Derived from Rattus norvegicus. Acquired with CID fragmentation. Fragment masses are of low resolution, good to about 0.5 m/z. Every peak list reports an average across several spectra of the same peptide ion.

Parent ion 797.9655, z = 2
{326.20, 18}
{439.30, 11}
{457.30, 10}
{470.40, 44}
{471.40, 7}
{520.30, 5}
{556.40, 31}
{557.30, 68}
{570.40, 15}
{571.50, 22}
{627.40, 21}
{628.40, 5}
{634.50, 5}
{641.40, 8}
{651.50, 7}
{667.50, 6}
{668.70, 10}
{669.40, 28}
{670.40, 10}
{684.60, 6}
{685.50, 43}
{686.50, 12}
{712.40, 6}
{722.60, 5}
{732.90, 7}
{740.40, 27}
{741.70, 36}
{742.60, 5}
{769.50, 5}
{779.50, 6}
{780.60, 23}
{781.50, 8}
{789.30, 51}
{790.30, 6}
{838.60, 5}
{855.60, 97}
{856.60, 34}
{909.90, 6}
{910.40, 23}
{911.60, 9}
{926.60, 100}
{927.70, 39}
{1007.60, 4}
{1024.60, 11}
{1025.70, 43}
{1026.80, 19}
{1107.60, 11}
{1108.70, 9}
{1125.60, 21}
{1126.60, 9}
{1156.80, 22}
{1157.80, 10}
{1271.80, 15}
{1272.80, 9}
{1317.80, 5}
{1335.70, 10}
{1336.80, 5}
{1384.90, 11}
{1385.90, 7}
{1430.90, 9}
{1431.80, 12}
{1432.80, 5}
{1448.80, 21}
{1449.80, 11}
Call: IPLDMVAGLNTPLIK
Confidence in the match: very strong, 99%
Intensity explained: 81%
Source protein: BPI fold-containing family B member 1 (Bpifb1, A0JPN3)
Protein positions: 108-122
Residues the ladder does not order: G8-L9, P12-L13
Annotated peaks: [(439.30, "b4"), (470.40, "y4"), (471.40, "y4 isotope"), (570.40, "b5"), (571.50, "y5"), (627.40, "y12-H2O 2+"), (641.40, "a6"), (651.50, "b6-H2O"), (667.50, "y6-H2O"), (669.40, "b6"), (670.40, "b6 isotope"), (685.50, "y6"), (686.50, "y6 isotope"), (712.40, "a7"), (722.60, "b7-H2O"), (740.40, "b7"), (741.70, "y14 2+"), (769.50, "a8"), (779.50, "b8-H2O"), (780.60, "y7-H2O"), (789.30, "precursor-H2O 2+"), (838.60, "y8-NH3"), (855.60, "y8"), (856.60, "y8 isotope"), (926.60, "y9"), (927.70, "y9 isotope"), (1024.60, "b10"), (1025.70, "y10"), (1026.80, "y10 isotope"), (1107.60, "b11-H2O"), (1108.70, "b11-H2O isotope"), (1125.60, "b11"), (1126.60, "b11 isotope"), (1156.80, "y11"), (1157.80, "y11 isotope"), (1271.80, "y12"), (1272.80, "y12 isotope"), (1317.80, "b13-H2O"), (1335.70, "b13"), (1336.80, "b13 isotope"), (1384.90, "y13"), (1385.90, "y13 isotope"), (1430.90, "b14-H2O"), (1431.80, "b14-NH3"), (1432.80, "b14-NH3 isotope"), (1448.80, "b14"), (1449.80, "b14 isotope")]